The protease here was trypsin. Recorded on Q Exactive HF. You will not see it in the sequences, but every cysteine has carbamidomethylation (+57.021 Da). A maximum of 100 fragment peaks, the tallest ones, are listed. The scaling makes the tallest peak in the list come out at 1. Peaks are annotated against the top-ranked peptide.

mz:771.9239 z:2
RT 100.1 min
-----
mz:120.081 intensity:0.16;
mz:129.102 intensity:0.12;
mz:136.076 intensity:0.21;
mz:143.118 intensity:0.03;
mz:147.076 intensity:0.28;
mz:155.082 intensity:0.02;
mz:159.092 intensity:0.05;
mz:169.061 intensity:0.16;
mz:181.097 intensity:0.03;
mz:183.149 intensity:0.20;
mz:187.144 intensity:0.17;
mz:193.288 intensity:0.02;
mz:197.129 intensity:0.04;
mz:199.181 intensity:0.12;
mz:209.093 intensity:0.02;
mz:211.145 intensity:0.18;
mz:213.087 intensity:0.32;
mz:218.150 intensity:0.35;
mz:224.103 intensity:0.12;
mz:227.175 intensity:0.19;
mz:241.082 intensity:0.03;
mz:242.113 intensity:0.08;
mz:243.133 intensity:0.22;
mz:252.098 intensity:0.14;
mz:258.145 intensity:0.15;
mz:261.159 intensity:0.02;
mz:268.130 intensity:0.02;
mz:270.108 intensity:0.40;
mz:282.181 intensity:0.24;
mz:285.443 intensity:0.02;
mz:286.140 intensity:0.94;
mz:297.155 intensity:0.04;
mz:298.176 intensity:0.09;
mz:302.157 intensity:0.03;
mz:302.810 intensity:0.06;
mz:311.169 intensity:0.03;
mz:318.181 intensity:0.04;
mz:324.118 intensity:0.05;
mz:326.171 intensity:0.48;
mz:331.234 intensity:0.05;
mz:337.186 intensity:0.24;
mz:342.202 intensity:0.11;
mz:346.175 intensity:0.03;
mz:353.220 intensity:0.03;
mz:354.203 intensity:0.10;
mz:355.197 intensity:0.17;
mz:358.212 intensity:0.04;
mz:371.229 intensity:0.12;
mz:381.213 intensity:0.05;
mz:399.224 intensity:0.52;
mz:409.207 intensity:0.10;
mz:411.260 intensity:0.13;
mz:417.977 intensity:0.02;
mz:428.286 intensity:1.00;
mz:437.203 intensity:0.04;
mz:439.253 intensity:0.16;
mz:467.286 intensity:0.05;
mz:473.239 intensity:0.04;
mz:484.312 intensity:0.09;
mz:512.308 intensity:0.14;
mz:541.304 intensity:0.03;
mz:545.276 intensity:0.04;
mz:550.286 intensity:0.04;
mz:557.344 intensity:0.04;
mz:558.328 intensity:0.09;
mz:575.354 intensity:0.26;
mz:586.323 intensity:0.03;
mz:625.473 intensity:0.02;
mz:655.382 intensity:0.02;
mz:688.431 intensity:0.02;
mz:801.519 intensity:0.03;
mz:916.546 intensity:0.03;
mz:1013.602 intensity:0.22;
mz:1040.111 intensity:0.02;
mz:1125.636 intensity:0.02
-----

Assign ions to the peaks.
218.150: y2, 331.234: y3, 428.286: y4, 575.354: y5, 801.519: y7, 916.546: y8, 1013.602: y9, 129.102: y1-H2O, 411.260: y4-NH3, 558.328: y5-NH3, 169.061: b2-H2O, 270.108: b3-H2O, 282.181: int PLA, 326.171: int PDL, 342.202: int DLL, 358.212: int LFP, 439.253: int PDLL, 586.323: int PDLLF, 120.081: imm(F)

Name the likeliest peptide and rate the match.
EGTLEPDLLFPLAK
Estimated probability: 99%